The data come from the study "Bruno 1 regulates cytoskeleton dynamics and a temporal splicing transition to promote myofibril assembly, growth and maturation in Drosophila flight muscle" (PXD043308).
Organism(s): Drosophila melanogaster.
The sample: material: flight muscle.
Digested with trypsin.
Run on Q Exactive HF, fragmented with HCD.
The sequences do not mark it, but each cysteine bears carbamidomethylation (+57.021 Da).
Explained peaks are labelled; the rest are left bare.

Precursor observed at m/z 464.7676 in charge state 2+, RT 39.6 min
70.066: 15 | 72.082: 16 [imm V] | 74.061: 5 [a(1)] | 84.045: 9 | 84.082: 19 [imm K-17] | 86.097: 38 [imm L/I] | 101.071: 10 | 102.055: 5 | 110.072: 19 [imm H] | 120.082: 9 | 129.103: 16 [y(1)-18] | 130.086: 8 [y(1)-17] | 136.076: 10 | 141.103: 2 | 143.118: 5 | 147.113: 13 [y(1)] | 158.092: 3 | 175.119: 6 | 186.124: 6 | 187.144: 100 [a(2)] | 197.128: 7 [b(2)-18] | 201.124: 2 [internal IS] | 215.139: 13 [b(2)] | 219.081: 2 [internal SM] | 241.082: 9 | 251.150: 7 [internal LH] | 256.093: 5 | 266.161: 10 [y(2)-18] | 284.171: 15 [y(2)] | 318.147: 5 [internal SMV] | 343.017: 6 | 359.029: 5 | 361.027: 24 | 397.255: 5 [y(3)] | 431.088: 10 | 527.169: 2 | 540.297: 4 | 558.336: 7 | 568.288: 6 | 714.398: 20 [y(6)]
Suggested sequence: TISMVLHK
Certainty: 99%
Other possibilities: none in contention
Modifications: none
Chemical formula: C41H73N11O11S
Calculated mass: 927.5212 Da
Cleavages seen: 4 of 7
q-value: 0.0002
Protein's organism: Drosophila melanogaster
Residues whose order the peaks leave open: T1-I2, S3-V5